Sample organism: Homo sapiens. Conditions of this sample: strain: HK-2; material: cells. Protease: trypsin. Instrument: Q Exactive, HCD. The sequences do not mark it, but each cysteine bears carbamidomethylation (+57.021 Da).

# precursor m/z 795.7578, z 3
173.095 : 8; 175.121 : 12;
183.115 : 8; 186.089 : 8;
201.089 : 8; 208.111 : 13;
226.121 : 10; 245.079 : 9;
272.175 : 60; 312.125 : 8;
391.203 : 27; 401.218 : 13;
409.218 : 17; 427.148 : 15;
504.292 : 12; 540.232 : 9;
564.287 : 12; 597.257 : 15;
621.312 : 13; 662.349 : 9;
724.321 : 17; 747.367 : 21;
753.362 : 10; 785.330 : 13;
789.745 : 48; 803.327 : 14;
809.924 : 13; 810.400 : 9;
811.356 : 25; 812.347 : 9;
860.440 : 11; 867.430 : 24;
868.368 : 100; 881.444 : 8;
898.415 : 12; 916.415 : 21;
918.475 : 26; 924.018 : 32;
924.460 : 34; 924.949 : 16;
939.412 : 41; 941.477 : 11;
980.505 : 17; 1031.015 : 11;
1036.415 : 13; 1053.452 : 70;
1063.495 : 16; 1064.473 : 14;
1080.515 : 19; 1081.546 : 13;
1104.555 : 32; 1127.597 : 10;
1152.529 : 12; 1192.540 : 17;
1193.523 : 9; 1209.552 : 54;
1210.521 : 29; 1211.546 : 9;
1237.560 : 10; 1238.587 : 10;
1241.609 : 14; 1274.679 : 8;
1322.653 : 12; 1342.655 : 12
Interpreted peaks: y1 +R = 175.121 | y6 = 662.349 | y8 +QQ = 918.475 | y9 +W = 1104.555 | y10 +H = 1241.609 | y10(2+) = 621.312 | y11 +T = 1342.655 | y12(2+) +Y = 753.362 | y13(2+) +I = 809.924 | y14(2+) +D = 867.430 | y16(2+) +LL = 980.505 | y17(2+) +T = 1031.015 | b2 +QP = 226.121 | b2-H2O = 208.111 | b4-NH3 = 409.218 | b10-NH3 = 1127.597 | precursor-H2O(3+) = 789.745
Best candidate: QPVTLLDIYTHWQQTSELGR
Estimated confidence: 99%
Competing matches: none found
Chemical formula: C107H165N29O33; Calculated monoisotopic mass: 2384.2125 Da; Bond coverage: 12 of 19; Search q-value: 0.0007; Organism: Homo sapiens; Observed mass: 2384.252 Da; Stretches of unproven order: Q1-P2, T15-G19